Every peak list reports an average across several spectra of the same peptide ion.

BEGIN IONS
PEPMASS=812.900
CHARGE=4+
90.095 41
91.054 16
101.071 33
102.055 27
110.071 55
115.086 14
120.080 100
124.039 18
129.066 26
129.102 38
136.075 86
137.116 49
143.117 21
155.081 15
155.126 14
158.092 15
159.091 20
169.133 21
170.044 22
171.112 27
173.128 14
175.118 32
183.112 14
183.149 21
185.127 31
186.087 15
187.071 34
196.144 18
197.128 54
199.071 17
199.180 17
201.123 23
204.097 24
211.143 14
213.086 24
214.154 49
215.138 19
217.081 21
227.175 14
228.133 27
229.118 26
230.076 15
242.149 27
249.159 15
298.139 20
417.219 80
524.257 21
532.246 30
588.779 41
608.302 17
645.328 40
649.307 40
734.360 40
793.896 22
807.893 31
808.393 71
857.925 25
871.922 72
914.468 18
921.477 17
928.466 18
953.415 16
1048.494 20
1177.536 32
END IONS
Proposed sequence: RFPLHEMRDDVAF[Deamidated]QIINDELYLDGNAR 0.90
Elemental formula: C143H218N40O45S; Monoisotopic mass: 3247.5720 Da; Matched intensity: 35%; Backbone bonds with an ion: 8 of 26
Annotated peaks: 175.12 -> y1; 417.22 -> y4; 532.25 -> y5; 645.33 -> y6; 808.39 -> y7; 921.48 -> y8; 649.31 -> b10^2; 734.36 -> b12^2; 158.09 -> y1-NH3; 101.07 -> imm(Q); 102.06 -> imm(E); 110.07 -> imm(H); 120.08 -> imm(F); 136.08 -> imm(Y)

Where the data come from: This one is from Escherichia coli. The fragmentation method was HCD.